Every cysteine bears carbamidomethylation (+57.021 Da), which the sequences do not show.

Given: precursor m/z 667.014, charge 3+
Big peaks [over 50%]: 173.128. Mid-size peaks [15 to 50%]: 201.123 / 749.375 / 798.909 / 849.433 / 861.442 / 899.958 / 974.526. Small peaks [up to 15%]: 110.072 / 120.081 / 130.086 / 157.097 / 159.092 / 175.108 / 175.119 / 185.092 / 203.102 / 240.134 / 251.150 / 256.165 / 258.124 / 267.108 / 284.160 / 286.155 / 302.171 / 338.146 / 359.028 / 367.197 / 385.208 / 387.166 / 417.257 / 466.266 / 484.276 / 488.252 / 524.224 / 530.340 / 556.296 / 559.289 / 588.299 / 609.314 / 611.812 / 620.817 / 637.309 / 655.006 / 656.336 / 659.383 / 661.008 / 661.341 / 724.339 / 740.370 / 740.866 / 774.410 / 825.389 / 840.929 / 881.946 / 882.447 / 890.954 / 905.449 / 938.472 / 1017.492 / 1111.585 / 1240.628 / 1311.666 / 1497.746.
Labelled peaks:
175.119,y1
417.257,y2
530.340,y3
659.383,y4
774.410,y5
861.442,y6
974.526,y7
1111.585,y8
556.296,y8^2+
1240.628,y9
620.817,y9^2+
1311.666,y10
656.336,y10^2+
1497.746,y11
749.375,y11^2+
798.909,y12^2+
849.433,y13^2+
899.958,y14^2+
201.123,b2
302.171,b3
611.812,y9-H2O^2+
740.370,y11-H2O^2+
740.866,y11-NH3^2+
890.954,y14-H2O^2+
284.160,b3-H2O
385.208,b4-H2O
484.276,b5-H2O
173.128,a2
661.008,parent-H2O^3+
661.341,parent-NH3^3+
175.108,internal TT-CO
185.092,internal TT-H2O
203.102,internal TT
251.150,internal HL
258.124,internal WA
267.108,internal EH
286.155,internal VW
338.146,internal AEH
387.166,internal WAE
488.252,internal TTVW
524.224,internal WAEH
110.072,Imm-H
159.092,Imm-W
Best hit: SLTTVWAEHLSDELK[GG]R, confident
Elemental formula: C87H139N25O29 | Bonds covered: 14 of 15 | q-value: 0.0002 | Protein: 60s ribosomal protein l3 (A0A0F7SSD0) | Position in protein: 101-116 | Taxon: Phaffia rhodozyma

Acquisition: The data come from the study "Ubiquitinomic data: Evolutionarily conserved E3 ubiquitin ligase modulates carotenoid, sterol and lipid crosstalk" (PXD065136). Taxonomy: Phaffia rhodozyma. The sample: strain: CBS 6938; genotype: wild type; material: cells; time: 12 h culture; extract: K-ε-GG ubiquitin remnant peptide enrichment. Protein digestion was performed with trypsin. MS/MS on Q Exactive HF-X, fragmentation by HCD.